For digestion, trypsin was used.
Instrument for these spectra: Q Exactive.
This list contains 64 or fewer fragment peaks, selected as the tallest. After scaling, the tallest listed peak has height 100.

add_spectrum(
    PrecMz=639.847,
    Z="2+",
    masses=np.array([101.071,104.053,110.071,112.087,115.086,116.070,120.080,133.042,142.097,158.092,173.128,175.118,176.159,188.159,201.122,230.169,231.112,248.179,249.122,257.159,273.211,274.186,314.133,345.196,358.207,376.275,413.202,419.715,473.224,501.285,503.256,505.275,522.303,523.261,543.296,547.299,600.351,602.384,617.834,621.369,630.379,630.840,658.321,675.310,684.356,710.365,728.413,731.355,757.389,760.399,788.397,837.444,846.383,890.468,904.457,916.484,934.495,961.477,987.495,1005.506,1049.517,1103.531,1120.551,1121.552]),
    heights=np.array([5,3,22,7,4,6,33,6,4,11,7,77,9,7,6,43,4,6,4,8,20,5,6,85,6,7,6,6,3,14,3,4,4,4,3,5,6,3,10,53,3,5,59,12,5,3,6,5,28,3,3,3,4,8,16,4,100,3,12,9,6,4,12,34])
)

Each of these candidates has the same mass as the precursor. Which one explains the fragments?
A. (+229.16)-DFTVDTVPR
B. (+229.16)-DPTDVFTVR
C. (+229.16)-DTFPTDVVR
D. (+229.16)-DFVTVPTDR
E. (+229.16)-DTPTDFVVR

Selected: B, (+229.16)-DPTDVFTVR.

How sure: near certain, 99%
What each peak is:
112.087	immonium R-NH3
120.080	immonium F
158.092	y1-NH3
173.128	int. TV-CO
175.118	y1
201.122	int. TV
230.169	intact tag
231.112	int. FT-H2O
249.122	int. FT
257.159	y2-NH3
274.186	y2
314.133	int. PTD
345.196	b1
358.207	y3-NH3
413.202	int. PTDV
505.275	y4-NH3
522.303	y4
543.296	b3
621.369	y5
630.840	parent-H2O++
658.321	b4
757.389	b5
837.444	y7
904.457	b6
916.484	y8-H2O
934.495	y8
987.495	b7-H2O
1005.506	b7